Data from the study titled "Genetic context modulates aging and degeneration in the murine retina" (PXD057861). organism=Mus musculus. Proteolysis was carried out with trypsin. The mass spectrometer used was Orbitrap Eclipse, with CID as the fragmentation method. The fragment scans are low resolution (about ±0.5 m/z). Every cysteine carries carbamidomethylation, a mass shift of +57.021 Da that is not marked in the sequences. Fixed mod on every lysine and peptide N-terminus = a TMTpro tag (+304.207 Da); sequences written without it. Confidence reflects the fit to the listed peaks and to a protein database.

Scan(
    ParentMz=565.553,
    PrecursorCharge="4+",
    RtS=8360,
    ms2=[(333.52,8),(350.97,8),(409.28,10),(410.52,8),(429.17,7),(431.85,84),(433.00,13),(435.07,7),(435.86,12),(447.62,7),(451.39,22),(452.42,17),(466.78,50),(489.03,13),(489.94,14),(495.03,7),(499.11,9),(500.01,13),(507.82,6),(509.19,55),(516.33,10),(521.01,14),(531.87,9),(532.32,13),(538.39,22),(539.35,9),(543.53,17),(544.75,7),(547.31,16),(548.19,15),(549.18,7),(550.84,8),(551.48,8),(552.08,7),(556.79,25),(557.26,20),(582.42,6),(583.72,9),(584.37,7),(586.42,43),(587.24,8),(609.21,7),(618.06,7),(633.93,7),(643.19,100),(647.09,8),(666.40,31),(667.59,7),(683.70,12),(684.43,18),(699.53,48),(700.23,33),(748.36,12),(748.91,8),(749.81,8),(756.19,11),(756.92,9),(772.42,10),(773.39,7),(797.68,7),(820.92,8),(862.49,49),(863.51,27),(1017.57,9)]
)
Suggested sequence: LAMQEFM[Oxidation]ILPVGAESFR (tentative); else LAM[Oxidation]QEFMILPVGAESFR (tentative)
Too few site-determining ions to place the modification firmly.
Protein match: Gamma-enolase (Eno2, P17183) | Organism: Mus musculus | Observed mass: 2258.183 Da
Fragment ions (first sequence): 409.28 -> y3 | 431.85 -> y8(2+) | 538.39 -> y4 | 539.35 -> y4+i | 586.42 -> b7(2+) | 609.21 -> y5 | 633.93 -> b8-H2O(2+) | 643.19 -> b8(2+) | 666.40 -> y6 | 667.59 -> y6+i | 699.53 -> b9(2+) | 797.68 -> b11(2+) | 862.49 -> y8 | 863.51 -> y8+i